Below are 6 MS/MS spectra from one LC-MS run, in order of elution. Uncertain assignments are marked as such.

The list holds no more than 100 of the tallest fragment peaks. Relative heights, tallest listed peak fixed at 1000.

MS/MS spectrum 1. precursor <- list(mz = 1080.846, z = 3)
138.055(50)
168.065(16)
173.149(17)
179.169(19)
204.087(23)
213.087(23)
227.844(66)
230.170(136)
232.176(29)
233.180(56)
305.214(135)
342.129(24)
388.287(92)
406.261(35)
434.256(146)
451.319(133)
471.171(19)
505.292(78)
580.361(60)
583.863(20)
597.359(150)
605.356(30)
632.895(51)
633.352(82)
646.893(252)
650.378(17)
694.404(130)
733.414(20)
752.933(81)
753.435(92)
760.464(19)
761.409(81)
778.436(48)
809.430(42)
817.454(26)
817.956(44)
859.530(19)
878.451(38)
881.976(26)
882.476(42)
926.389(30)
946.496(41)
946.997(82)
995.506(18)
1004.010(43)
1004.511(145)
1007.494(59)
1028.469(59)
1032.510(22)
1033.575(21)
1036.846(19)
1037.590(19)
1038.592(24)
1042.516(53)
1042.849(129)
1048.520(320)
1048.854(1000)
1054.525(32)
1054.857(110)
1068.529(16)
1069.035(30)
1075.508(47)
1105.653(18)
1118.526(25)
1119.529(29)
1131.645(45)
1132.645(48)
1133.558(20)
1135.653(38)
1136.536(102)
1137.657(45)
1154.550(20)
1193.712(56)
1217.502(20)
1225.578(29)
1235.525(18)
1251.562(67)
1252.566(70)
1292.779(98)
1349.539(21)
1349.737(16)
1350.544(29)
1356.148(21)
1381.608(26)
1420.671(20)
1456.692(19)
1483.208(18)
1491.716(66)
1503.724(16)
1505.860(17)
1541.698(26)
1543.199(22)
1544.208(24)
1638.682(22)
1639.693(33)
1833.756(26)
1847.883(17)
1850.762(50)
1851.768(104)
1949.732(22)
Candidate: [+304.2071]-EAQQK[+304.2071]VPDEEEN[+0.9840]EES[+79.9663]DNEK[+304.2071], 0.90
Peak annotations:
intact tag: 305.21
internal PDE: 342.13
a(1): 406.26
b(1): 434.26
y(1): 451.32
internal PDEE: 471.17
b(2): 505.29
y(2): 580.36
b(5)++: 597.36
a(3): 605.36
b(3): 633.35
b(6)++: 646.89
y(3): 694.40
a(4): 733.41
b(8)++: 752.93
b(8)++ iso1: 753.44
internal AQQK[+304.2071]: 760.46
b(4): 761.41
y(4): 809.43
b(9)++: 817.45
b(9)++ iso1: 817.96
y(5)-H3PO4: 878.45
b(10)++: 881.98
b(10)++ iso1: 882.48
b(11)++: 946.50
b(11)++ iso1: 947.00
b(12)-NH3++: 995.51
b(12)++: 1004.01
y(6)-H3PO4: 1007.49
b(13)++: 1068.53
b(13)++ iso1: 1069.04
y(7)-H3PO4: 1136.54
b(5): 1193.71
y(8)-H3PO4: 1251.56
y(8)-H3PO4 iso1: 1252.57
b(6): 1292.78
y(8): 1349.54
y(8) iso1: 1350.54
y(11)-H3PO4: 1638.68
y(11)-H3PO4 iso1: 1639.69
y(13)-H3PO4: 1850.76
y(13)-H3PO4 iso1: 1851.77

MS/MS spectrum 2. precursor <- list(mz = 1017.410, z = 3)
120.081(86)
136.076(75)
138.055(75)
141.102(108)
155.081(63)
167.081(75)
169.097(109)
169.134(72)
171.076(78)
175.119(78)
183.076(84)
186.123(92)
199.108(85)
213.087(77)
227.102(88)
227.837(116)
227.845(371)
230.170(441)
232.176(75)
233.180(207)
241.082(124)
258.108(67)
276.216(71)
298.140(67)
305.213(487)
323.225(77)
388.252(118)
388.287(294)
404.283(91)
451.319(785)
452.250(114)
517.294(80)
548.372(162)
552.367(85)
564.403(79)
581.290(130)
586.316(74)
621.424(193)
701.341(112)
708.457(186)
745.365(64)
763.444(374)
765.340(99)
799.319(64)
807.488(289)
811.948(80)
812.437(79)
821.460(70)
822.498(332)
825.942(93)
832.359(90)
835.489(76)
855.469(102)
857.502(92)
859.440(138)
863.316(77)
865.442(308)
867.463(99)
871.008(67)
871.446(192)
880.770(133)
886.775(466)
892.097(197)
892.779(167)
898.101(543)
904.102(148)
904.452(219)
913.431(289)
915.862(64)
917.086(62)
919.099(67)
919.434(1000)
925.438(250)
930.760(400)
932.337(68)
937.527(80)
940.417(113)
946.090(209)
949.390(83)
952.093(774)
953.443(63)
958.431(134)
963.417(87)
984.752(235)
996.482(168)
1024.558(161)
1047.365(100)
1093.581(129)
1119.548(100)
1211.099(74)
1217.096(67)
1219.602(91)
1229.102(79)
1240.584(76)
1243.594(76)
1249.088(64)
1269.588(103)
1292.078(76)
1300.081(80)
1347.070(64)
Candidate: [+304.2071]-M[+15.9949]ES[+79.9663]DS[+79.9663]DS[+79.9663]DK[+304.2071]S[+79.9663]SDNSGLK[+304.2071], 0.95
Peak annotations:
intact tag: 305.21
y(1): 451.32
b(1): 452.25
b(2)-CH4SO: 517.29
y(2): 564.40
b(2): 581.29
y(3): 621.42
y(4): 708.46
y(9)-H3PO4++: 763.44
b(4)-H3PO4: 765.34
b(4)-CH4SO: 799.32
y(9)++: 812.44
y(5): 822.50
b(4): 863.32
y(11)-H3PO4++: 904.45
b(5)-H3PO4: 932.34
y(6): 937.53
y(11)++: 953.44
precursor-H3PO4+++: 984.75
y(7): 1024.56
b(6)-H3PO4: 1047.37
y(8)-H3PO4: 1093.58

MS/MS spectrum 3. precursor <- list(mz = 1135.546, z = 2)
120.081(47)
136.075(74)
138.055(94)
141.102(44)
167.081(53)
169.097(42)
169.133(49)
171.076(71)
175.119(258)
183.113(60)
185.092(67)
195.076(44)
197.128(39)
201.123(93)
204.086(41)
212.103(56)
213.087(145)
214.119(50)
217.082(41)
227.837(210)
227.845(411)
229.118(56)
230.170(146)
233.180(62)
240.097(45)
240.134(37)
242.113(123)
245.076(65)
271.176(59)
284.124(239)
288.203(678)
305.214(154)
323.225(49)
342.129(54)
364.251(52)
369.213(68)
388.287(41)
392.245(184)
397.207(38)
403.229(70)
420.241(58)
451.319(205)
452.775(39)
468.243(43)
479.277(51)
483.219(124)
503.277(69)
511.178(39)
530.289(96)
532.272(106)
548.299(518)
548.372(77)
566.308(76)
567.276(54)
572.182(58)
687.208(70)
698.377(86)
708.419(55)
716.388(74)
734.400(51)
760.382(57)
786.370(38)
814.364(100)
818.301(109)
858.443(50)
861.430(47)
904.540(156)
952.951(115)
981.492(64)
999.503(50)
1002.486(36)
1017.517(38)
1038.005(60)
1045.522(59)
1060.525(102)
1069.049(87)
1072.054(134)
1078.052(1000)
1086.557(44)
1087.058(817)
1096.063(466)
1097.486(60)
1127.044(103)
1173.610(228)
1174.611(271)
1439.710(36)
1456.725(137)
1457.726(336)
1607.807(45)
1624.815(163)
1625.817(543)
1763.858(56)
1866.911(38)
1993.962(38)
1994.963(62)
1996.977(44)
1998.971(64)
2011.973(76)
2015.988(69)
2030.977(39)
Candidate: [+304.2071]-SSSPAPADIAQT[+79.9663]VQ[+0.9840]EDLR, 0.50; or [+304.2071]-SSS[+79.9663]PAPADIAQTVQEDLR isolated at M+1, 0.25; or other, 0.25
Peak annotations (best match):
y(1): 175.12
internal APA: 240.13
y(2)-NH3: 271.18
internal PAD: 284.12
y(2): 288.20
intact tag: 305.21
a(1): 364.25
b(1): 392.25
internal PADI: 397.21
y(3): 403.23
internal PADIA: 468.24
b(2): 479.28
y(4): 532.27
b(3)-H2O: 548.30
b(3): 566.31
b(5)-H2O: 716.39
b(5): 734.40
y(6): 760.38
b(8)-H2O: 999.50
b(8): 1017.52
precursor-H3PO4++: 1086.56

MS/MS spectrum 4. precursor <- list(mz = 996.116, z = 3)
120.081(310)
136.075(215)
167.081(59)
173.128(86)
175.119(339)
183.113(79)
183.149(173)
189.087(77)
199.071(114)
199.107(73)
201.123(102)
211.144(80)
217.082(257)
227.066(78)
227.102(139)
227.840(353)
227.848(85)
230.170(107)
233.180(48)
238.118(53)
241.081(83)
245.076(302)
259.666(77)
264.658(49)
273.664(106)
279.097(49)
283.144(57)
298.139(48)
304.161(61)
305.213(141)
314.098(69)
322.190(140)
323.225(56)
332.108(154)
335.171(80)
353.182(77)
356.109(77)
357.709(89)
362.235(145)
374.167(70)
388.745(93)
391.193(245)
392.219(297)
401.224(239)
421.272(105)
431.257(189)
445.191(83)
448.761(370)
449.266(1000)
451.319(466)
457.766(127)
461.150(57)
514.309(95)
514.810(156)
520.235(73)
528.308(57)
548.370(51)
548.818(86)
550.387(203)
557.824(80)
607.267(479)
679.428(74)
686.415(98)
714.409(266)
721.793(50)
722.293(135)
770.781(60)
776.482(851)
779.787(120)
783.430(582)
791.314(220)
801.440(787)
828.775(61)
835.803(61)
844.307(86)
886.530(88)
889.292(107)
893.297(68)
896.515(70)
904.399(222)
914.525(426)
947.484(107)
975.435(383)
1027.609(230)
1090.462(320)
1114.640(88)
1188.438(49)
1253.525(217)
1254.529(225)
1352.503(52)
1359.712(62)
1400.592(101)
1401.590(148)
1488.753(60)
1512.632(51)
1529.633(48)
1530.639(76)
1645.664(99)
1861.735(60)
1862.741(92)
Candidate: [+304.2071]-GSPPASILSEDEFYDALS[+79.9663]DSESER isolated at M+1, 0.99
Peak annotations:
F immonium: 120.08
Y immonium: 136.08
internal SI-CO: 173.13
y(1): 175.12
internal SI-H2O: 183.11
internal SE-CO: 189.09
internal SE-H2O: 199.07
internal SI: 201.12
internal SE: 217.08
internal ED-H2O: 227.07
internal ED: 245.08
internal YD: 279.10
y(2): 304.16
intact tag: 305.21
internal SED-H2O: 314.10
internal SED: 332.11
internal SPPA: 353.18
b(1): 362.24
y(3)-NH3: 374.17
y(3): 391.19
a(2): 421.27
b(2)-H2O: 431.26
internal LSED: 445.19
b(2): 449.27
internal SEDE: 461.15
y(4): 520.24
b(3)-H2O: 528.31
y(5): 607.27
a(5): 686.42
b(5): 714.41
y(6): 722.29
b(6)-H2O: 783.43
y(7)-H3PO4: 791.31
b(6): 801.44
a(7): 886.53
y(7): 889.29
b(7)-H2O: 896.52
y(8)-H3PO4: 904.40
b(7): 914.53
y(9)-H3PO4: 975.44
b(8): 1027.61
y(10)-H3PO4: 1090.46
b(9): 1114.64
y(10): 1188.44
y(11)-H3PO4: 1253.53
y(11)-H3PO4 iso1: 1254.53
y(12)-H3PO4: 1400.59
y(12)-H3PO4 iso1: 1401.59
y(13)-H3PO4: 1529.63
y(13)-H3PO4 iso1: 1530.64

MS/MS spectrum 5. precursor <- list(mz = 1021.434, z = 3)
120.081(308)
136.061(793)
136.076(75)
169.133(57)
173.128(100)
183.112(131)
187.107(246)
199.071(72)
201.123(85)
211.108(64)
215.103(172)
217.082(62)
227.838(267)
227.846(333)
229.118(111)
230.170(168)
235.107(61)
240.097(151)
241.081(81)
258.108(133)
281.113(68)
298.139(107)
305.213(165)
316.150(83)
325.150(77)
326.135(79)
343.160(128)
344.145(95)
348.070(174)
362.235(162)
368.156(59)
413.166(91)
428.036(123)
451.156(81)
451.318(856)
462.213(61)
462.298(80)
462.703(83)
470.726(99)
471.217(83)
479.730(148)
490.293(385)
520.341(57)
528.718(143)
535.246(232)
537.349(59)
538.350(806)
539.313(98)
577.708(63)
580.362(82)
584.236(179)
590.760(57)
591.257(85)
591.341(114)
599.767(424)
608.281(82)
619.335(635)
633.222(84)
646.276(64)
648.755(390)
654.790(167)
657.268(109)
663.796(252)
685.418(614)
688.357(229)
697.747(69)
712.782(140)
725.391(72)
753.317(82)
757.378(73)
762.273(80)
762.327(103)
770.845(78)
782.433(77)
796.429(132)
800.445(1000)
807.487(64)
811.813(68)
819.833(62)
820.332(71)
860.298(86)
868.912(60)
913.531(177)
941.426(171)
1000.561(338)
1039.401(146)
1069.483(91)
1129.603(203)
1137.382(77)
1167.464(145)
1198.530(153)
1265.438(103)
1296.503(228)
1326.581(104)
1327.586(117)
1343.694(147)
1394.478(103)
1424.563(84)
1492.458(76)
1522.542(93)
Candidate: [+304.2071]-GQES[+79.9663]S[+79.9663]S[+79.9663]DQEQVDVESIDFSK[+304.2071], 0.98
Peak annotations:
F immonium: 120.08
internal VES-H2O: 298.14
intact tag: 305.21
internal VES: 316.15
internal DVE-H2O: 326.14
internal QVD: 343.16
internal DVE: 344.15
b(1): 362.24
y(1): 451.32
a(2): 462.30
b(2): 490.29
y(2)-H2O: 520.34
y(2): 538.35
a(3): 591.34
b(3): 619.34
y(3): 685.42
b(4)-H3PO4: 688.36
y(4)-H2O: 782.43
y(4): 800.45
y(5): 913.53
y(6): 1000.56
y(7): 1129.60
b(7)-H3PO4: 1137.38
b(8)-H3PO4: 1265.44
y(9): 1343.69
b(9)-H3PO4: 1394.48
b(9): 1492.46
b(10)-H3PO4: 1522.54

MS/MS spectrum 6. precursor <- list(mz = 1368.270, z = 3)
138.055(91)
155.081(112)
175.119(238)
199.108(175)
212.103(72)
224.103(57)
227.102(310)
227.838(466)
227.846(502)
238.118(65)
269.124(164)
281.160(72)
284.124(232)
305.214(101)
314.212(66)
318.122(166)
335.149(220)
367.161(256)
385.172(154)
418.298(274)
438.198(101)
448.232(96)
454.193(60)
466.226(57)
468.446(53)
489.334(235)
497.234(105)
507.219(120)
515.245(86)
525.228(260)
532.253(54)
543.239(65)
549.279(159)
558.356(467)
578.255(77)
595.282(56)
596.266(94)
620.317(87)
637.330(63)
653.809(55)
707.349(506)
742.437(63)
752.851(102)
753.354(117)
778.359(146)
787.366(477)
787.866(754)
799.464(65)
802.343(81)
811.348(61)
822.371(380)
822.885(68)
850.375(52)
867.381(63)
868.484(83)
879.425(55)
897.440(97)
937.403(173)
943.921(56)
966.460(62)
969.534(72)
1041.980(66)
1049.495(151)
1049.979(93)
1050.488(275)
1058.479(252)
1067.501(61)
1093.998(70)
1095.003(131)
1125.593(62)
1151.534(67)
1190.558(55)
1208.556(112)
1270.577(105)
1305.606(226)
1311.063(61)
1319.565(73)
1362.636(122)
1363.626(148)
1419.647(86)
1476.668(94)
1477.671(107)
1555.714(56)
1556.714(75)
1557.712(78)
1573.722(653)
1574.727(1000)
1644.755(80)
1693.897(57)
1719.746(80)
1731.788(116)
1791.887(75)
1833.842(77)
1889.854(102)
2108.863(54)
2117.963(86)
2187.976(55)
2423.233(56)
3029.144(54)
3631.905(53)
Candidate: [+304.2071]-LAS[+79.9663]PSGS[+79.9663]TSS[+79.9663]GLEVVAPEGTSAPGGGPGTLDDSATIC[+57.0215]R, 0.50; or [+304.2071]-LAS[+79.9663]PSGS[+79.9663]TS[+79.9663]SGLEVVAPEGTSAPGGGPGTLDDSATIC[+57.0215]R, 0.35; or [+304.2071]-LAS[+79.9663]PSGST[+79.9663]SS[+79.9663]GLEVVAPEGTSAPGGGPGTLDDSATIC[+57.0215]R, 0.05
The peaks do not settle the modification site.
Peak annotations (best match):
internal PG: 155.08
y(1): 175.12
internal PE-CO: 199.11
internal PGG: 212.10
internal PE: 227.10
internal PGGG: 269.12
internal PEG: 284.12
intact tag: 305.21
y(2)-NH3: 318.12
y(2): 335.15
internal PEGT: 385.17
b(1): 418.30
y(3): 448.23
b(2): 489.33
y(4)-NH3: 532.25
internal PEGTSA: 543.24
y(4): 549.28
b(3)-H3PO4: 558.36
y(11)-NH3++: 596.27
y(5): 620.32
y(6): 707.35
b(5)-H3PO4: 742.44
y(16)-H2O++: 778.36
y(16)++: 787.37
y(16)++ iso1: 787.87
b(6)-H3PO4: 799.46
y(7): 822.37
y(17)++: 822.89
b(6)-H2O: 879.43
b(6): 897.44
y(8): 937.40
b(7)-H3PO4: 966.46
y(9): 1050.49
y(22)++: 1058.48
b(8)-H3PO4: 1067.50
y(23)++: 1094.00
y(10): 1151.53
y(11): 1208.56
y(12): 1305.61
y(13): 1362.64
y(14): 1419.65
y(15): 1476.67
y(15) iso1: 1477.67
y(16)-H2O: 1555.71
y(16)-H2O iso1: 1556.71
y(16)-H2O iso2: 1557.71
y(16): 1573.72
y(16) iso1: 1574.73
y(17): 1644.76
b(14)-H3PO4: 1719.75
y(18): 1731.79
y(20): 1889.85

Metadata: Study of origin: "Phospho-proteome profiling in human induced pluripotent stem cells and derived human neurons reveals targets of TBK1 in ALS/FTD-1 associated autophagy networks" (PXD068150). organism=Homo sapiens. The digesting enzyme was trypsin. Peptide fragmentation: HCD.